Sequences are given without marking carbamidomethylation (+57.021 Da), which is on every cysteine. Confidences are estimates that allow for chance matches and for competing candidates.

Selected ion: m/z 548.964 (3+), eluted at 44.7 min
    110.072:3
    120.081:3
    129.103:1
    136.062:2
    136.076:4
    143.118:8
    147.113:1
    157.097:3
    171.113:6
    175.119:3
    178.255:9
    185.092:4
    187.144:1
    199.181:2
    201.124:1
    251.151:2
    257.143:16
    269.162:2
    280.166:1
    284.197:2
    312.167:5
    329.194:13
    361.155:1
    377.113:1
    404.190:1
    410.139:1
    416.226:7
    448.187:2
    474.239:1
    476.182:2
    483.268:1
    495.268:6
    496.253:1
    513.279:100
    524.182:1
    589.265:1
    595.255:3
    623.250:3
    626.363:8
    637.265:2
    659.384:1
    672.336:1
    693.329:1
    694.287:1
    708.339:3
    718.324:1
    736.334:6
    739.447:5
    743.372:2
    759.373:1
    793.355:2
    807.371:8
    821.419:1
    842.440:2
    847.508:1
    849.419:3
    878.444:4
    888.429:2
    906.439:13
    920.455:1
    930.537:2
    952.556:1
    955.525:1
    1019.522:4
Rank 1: AVIFDM(ox)GGVLIPSPGR 99%
Chemical formula: C74H121N19O21S | Explained intensity: 77% | Bond coverage: 10 of 15 | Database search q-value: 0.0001 | Organism: Homo sapiens | Order not shown by the fragments: A1-V2, F4-M6, P14-G15
Peak identities:
120.081 F immonium
129.103 int. GV-CO
143.118 a2
157.097 int. GV
171.113 b2
175.119 y1
185.092 int. PS
257.143 y5 2+
284.197 b3
312.167 y3-NH3
329.194 y3
361.155 int. M(ox)GGV
377.113 int. DM(ox)GG
410.139 int. FDM(ox)
416.226 y4
495.268 y5-H2O
496.253 y5-NH3
513.279 y5
626.363 y6
693.329 b6
739.447 y7
743.372 b8-CH4SO
807.371 b8
842.440 b9-CH4SO
878.444 a9
888.429 b9-H2O
906.439 b9
952.556 y10
955.525 b10-CH4SO
1019.522 b10

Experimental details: Organism of origin: Homo sapiens. Recorded for this sample: material: cell lysate affinity pull-down; extract: anti-HA pull-down. Proteolysis was carried out with trypsin. Fragmentation: HCD; instrument: Orbitrap Fusion Lumos.